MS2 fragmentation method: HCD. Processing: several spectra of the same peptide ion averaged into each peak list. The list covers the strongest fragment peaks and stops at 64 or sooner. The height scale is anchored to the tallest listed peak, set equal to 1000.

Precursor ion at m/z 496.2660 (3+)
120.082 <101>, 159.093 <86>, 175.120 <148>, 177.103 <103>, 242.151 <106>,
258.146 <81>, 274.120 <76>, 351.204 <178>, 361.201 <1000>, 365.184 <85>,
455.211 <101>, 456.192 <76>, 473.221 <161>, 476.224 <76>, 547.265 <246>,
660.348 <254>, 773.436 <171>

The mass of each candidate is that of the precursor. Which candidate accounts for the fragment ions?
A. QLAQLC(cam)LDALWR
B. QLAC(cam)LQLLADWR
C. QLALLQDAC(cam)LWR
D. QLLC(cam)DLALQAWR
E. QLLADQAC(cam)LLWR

Best fit: B
Matched b and y fragment ions: 5 for A, 8 for B, 3 for C, 3 for D and 3 for E.

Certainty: 99%
Annotated peaks: 175.120 -> y1 +R, 361.201 -> y2 +W, 476.224 -> y3 +D, 547.265 -> y4 +A, 660.348 -> y5 +L, 773.436 -> y6 +L, 242.151 -> b2 +QL, 473.221 -> b4 +AC(cam), 455.211 -> b4-H2O, 456.192 -> b4-NH3, 274.120 -> internal C(cam)L, 159.093 -> imm. W